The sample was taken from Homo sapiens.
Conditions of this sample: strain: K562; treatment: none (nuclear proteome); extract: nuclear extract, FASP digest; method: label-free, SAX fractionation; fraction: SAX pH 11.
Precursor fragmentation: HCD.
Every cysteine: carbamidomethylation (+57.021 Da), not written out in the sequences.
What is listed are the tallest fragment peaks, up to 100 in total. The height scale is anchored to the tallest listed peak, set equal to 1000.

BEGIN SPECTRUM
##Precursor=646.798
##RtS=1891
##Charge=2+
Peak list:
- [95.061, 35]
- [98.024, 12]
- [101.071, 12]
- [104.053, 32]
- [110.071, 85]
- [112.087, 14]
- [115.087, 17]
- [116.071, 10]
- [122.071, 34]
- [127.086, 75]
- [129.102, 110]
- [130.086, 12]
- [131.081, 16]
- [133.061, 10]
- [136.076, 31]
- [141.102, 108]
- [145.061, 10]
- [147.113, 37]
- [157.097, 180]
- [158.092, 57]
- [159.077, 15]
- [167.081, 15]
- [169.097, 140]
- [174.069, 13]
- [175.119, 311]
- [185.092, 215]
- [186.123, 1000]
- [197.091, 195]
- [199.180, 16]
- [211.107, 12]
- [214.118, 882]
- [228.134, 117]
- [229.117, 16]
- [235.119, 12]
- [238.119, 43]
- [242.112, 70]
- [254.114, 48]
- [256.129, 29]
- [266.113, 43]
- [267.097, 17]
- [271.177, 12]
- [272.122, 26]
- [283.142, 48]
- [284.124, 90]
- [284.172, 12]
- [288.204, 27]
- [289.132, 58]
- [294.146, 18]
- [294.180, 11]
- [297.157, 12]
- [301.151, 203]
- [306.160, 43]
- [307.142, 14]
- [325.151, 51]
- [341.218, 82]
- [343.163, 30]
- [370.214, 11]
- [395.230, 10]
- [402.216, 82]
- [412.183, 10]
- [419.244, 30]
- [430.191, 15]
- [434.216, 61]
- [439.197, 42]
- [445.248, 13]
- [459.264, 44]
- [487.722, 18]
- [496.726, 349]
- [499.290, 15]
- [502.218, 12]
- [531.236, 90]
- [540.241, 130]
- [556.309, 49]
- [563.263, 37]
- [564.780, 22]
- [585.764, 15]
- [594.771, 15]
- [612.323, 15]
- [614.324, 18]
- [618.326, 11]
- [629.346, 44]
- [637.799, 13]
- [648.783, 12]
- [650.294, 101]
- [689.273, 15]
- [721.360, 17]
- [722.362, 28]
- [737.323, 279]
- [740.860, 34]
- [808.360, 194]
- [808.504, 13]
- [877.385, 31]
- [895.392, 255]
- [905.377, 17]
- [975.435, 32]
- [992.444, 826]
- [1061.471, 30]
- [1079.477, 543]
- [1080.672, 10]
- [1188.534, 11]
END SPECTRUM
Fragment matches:
  175.119 y1 +R
  306.160 y2 +M
  434.216 y3 +Q
  563.263 y4 +E
  650.294 y5 +S
  737.323 y6 +S
  808.360 y7 +A
  895.392 y8 +S
  992.444 y9 +P
  496.726 y9++
  1079.477 y10 +S
  540.241 y10++
  214.118 b2 +NV
  301.151 b3 +S
  158.092 y1-NH3
  289.132 y2-NH3
  877.385 y8-H2O
  439.197 y8-H2O++
  487.722 y9-H2O++
  1061.471 y10-H2O
  531.236 y10-H2O++
  197.091 b2-NH3
  283.142 b3-H2O
  284.124 b3-NH3
  186.123 a2
  131.081 internal SA-CO
  157.097 internal SP-CO
  159.077 internal SA
  167.081 internal SP-H2O
  185.092 internal SP
  238.119 internal PSA-H2O
  254.114 internal SPS-H2O
  256.129 internal PSA
  272.122 internal SPS
  343.163 internal SPSA
  430.191 internal PSASS
  101.071 immonium Q
  104.053 immonium M
  112.087 immonium R-NH3
Putative peptide: NVSPSASSEQMR (prob. 0.99)
Formula: C50H85N17O21S
From protein: Serine/arginine-rich splicing factor 11 (SRSF11, Q05519)
Stretches of unproven order: N1-V2